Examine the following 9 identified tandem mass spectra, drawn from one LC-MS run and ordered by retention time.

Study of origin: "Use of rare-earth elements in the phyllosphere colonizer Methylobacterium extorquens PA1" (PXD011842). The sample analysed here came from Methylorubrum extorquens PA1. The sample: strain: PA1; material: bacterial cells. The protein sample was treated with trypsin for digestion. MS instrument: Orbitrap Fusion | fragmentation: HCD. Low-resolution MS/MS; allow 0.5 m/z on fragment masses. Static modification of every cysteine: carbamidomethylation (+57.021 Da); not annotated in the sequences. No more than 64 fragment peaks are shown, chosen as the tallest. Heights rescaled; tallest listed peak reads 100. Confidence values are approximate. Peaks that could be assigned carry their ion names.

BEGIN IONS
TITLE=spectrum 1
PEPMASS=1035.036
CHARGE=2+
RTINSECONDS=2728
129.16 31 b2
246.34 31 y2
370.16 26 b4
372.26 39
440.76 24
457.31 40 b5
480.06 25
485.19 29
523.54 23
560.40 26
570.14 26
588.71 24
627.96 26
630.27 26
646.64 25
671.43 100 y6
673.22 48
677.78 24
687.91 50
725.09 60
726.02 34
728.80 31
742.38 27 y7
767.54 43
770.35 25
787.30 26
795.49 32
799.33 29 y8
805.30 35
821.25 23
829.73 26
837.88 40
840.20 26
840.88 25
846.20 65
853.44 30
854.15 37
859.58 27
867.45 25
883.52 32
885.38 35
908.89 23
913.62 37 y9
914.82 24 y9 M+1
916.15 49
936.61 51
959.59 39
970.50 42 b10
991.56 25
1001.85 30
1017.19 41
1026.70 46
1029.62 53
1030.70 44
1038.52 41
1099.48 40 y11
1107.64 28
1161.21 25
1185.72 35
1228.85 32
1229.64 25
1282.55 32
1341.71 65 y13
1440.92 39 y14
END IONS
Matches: {"AGLKSGDVIESVNGAPVNDAR": "99%"}
Backbone bonds with an ion: 11 of 20

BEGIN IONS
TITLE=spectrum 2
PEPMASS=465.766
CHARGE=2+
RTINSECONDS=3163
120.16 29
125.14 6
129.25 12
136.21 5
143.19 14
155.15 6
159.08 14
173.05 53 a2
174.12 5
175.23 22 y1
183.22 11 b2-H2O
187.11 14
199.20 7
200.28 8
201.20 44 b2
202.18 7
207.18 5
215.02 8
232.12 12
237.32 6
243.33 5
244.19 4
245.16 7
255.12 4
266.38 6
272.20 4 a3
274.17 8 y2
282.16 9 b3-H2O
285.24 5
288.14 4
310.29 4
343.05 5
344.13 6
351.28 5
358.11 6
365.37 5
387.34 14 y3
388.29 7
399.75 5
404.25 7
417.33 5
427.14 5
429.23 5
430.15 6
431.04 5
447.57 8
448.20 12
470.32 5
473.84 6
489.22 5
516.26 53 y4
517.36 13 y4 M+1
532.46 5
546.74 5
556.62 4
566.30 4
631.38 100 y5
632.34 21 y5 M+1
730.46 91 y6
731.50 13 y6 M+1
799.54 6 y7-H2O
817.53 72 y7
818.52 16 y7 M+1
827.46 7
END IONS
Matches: {"LSVDEIVR": "99%"}
Backbone bonds with an ion: 7 of 7
Protein: Delta-aminolevulinic acid dehydratase (hemB, A0AAX3WFN2)

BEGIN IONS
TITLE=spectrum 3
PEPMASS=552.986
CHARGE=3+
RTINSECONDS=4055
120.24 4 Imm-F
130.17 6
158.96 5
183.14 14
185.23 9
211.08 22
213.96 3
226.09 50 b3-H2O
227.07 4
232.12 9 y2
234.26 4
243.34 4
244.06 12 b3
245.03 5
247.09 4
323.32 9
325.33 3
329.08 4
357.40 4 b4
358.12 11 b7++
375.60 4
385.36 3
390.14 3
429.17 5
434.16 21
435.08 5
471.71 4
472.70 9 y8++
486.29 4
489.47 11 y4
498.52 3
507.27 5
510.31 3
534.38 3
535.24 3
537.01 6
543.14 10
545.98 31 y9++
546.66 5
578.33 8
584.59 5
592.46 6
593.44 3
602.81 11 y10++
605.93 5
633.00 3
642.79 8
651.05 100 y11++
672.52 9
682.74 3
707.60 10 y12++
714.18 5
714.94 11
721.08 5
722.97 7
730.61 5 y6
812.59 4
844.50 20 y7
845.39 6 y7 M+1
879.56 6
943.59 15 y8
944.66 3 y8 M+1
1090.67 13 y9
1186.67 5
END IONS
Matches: {"GSVIPLFVNQIKEGR": "99%"}
Backbone bonds with an ion: 9 of 14
Protein: UDP-glucose 4-epimerase (capD, A0A2N9ALR5)

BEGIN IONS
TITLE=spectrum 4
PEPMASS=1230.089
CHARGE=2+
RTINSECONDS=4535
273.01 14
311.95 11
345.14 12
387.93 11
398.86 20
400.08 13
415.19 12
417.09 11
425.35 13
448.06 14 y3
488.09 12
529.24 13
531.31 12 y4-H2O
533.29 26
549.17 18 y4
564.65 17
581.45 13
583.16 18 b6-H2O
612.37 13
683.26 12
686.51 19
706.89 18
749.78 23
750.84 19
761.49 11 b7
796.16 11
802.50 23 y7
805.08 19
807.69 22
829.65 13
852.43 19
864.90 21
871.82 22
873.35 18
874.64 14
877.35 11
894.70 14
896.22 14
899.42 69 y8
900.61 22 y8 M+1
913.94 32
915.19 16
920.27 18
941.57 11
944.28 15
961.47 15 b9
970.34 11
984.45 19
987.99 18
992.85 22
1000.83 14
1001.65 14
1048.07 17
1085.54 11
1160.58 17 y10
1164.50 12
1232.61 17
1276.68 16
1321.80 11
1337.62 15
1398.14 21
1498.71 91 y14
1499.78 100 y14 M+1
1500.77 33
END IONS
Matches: {"IGEETACSLPGIACTPGPVTCLR": "90%"}
Backbone bonds with an ion: 7 of 22

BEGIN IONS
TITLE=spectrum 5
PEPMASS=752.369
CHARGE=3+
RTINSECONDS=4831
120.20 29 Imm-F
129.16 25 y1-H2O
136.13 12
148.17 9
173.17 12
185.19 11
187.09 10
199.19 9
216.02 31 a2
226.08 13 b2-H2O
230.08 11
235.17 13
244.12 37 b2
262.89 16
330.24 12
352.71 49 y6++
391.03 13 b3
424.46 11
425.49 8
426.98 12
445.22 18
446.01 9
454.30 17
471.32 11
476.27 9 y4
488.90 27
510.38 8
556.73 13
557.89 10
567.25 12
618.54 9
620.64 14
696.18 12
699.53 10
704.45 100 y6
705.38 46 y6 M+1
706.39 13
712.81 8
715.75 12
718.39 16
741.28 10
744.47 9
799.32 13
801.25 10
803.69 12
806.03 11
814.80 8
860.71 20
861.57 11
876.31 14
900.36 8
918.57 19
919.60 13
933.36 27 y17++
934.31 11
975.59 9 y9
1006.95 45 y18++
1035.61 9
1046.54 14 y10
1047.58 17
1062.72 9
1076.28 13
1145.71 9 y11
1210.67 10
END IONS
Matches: {"NEFDFTVKEVADGVPMSEIK": "99%"}
Backbone bonds with an ion: 7 of 19
Protein: Hopanoid biosynthesis associated radical SAM protein HpnJ (hpnJ, A0A1S1P5S0)

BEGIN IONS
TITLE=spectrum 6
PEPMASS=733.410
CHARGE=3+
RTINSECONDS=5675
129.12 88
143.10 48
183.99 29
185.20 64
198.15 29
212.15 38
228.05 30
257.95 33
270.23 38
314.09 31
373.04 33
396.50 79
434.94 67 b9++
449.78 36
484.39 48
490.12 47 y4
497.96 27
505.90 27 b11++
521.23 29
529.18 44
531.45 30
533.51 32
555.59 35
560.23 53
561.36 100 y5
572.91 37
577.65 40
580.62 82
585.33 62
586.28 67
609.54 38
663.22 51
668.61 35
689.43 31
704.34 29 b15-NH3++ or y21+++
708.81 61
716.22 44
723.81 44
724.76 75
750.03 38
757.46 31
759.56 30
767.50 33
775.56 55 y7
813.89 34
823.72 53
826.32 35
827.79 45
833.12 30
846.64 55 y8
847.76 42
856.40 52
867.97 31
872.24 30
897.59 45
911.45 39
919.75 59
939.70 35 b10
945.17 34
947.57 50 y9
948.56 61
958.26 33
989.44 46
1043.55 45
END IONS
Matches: {"SGKGPQVTLAAIQTALTALSDR": "90%"}
Backbone bonds with an ion: 8 of 21
Protein: Sulfur carrier protein FdhD (fdhD, A0A2N9ANY1)

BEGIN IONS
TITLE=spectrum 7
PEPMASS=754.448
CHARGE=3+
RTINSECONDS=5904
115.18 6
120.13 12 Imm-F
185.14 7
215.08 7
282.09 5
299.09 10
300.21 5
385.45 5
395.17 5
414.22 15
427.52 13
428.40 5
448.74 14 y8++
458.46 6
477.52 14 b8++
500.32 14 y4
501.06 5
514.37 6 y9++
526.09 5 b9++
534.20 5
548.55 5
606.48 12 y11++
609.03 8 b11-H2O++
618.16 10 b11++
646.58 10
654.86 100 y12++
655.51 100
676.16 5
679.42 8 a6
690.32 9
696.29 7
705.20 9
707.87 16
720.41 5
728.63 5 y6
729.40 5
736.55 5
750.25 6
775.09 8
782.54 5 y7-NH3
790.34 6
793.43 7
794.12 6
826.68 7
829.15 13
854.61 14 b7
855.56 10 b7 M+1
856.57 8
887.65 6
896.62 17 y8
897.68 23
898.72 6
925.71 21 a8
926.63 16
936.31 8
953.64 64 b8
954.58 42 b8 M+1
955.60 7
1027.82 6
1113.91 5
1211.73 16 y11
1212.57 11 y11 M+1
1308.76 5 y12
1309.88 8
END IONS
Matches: {"IQRPVLFVPPSMPAIDLLVR": "90%"}
Backbone bonds with an ion: 7 of 19

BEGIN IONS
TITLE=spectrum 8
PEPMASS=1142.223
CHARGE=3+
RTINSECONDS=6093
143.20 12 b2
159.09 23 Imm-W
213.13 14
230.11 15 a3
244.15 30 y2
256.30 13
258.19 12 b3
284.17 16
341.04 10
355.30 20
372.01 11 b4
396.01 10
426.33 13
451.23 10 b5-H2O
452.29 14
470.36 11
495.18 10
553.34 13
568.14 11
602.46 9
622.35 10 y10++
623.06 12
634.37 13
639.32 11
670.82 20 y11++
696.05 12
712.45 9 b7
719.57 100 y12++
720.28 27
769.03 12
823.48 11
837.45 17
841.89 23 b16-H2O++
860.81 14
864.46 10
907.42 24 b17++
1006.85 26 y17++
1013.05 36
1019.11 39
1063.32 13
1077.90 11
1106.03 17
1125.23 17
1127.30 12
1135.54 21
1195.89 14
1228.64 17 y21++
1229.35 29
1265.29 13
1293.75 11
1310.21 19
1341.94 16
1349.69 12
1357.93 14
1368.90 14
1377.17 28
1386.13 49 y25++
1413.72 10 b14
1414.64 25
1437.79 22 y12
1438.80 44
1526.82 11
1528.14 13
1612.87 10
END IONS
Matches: {"AADNPWGEGATTLEWTLSSPPPFHQFETLPK": "90%"}
Backbone bonds with an ion: 12 of 30
Protein: Cytochrome c oxidase subunit 1 (Mchl_3586, B7KVJ8)

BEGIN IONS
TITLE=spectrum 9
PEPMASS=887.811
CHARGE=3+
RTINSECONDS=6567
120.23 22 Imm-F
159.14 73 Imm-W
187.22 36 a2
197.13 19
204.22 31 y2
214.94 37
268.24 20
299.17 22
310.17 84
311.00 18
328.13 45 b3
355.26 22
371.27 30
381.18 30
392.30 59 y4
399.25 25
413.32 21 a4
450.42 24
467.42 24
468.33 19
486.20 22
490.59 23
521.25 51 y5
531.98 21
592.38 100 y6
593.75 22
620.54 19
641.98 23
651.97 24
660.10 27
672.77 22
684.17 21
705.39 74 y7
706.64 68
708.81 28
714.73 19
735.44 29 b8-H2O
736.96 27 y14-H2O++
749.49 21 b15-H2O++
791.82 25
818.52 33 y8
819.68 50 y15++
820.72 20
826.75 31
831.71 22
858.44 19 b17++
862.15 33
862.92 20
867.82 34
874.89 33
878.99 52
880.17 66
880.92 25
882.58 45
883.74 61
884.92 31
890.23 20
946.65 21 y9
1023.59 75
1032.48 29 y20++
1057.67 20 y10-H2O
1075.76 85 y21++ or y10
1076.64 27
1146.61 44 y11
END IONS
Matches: {"ITIIASPGIGTFGTWAEQLIAESTGK": "99%"}
Backbone bonds with an ion: 11 of 25
Protein: Transaldolase (tal, B7KTB0)